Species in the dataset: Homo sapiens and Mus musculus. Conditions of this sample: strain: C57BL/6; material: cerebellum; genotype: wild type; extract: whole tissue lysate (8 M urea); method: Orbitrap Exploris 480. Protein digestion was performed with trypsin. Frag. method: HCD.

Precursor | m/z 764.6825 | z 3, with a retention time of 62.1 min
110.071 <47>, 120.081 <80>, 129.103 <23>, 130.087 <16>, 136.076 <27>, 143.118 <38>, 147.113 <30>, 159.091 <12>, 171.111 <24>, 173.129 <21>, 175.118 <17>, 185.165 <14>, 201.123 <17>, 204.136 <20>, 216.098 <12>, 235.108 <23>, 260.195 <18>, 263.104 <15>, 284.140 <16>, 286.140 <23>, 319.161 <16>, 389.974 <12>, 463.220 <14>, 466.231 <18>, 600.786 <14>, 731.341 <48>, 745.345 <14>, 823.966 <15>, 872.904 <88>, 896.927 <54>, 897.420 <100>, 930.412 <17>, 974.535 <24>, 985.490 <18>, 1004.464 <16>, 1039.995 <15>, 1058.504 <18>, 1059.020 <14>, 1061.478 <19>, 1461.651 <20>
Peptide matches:
#1 GLDFDPWPNNRGDNEVFDGK - strong
Elemental formula: C101H142N28O34 | Source protein: 480-kDa ankyrinG (Ank3, W6PPR4) | Protein positions: 3512-3531 | Species: Mus musculus | Observed mass: 2291.026 Da | Order not shown by the fragments: G1-L2, P6-W7, P8-V16
Fragment assignments: 147.113: y1, 204.136: y2, 319.161: y3, 466.231: y4, 1461.651: y13, 731.341: y13++, 872.904: y15++, 930.412: y16++, 1061.478: y18++, 171.111: b2, 286.140: b3, 129.103: y1-H2O, 130.087: y1-NH3, 143.118: a2, 235.108: internal DF-CO, 263.104: internal DF, 284.140: internal PW, 120.081: imm. F, 159.091: imm. W